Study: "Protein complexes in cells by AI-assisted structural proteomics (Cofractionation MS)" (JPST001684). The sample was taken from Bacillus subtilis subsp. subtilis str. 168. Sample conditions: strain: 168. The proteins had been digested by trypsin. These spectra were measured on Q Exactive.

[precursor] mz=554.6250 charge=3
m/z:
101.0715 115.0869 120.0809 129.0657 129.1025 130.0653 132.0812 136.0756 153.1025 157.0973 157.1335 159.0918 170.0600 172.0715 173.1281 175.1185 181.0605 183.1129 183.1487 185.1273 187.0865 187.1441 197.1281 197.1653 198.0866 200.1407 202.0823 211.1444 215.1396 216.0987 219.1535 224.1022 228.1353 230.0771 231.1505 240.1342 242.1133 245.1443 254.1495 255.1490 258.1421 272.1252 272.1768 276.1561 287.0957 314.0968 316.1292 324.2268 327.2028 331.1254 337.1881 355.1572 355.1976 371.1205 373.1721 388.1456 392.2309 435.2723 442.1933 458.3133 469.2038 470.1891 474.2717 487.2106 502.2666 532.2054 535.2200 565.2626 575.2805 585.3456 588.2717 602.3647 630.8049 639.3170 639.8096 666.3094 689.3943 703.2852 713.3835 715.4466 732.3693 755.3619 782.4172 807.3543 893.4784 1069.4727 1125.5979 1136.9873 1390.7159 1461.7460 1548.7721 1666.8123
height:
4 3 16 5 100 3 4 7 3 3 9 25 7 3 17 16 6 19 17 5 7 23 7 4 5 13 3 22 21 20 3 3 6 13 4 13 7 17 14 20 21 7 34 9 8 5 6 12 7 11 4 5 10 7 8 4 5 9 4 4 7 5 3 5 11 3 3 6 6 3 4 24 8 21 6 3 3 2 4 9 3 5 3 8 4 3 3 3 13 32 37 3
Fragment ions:
175.1185 y1 +R
435.2723 y3 +LF
575.2805 y9^2+
639.3170 y10^2+ +Q
1390.7159 y11 +I
1461.7460 y12 +A
1548.7721 y13 +S
630.8049 y10-17^2+
183.1129 b2-18
254.1495 b3-18
173.1281 a2
101.0715 Imm-Q
120.0809 Imm-F
Hits: {"LSAIQQAEDRDLFR": 0.99}
PTMs: none
Molecular formula: C71H116N22O24
Calculated mass: 1660.8533 Da
Error: -0.1 ppm
Matched intensity: 23%
Cleavages seen: 7 of 13
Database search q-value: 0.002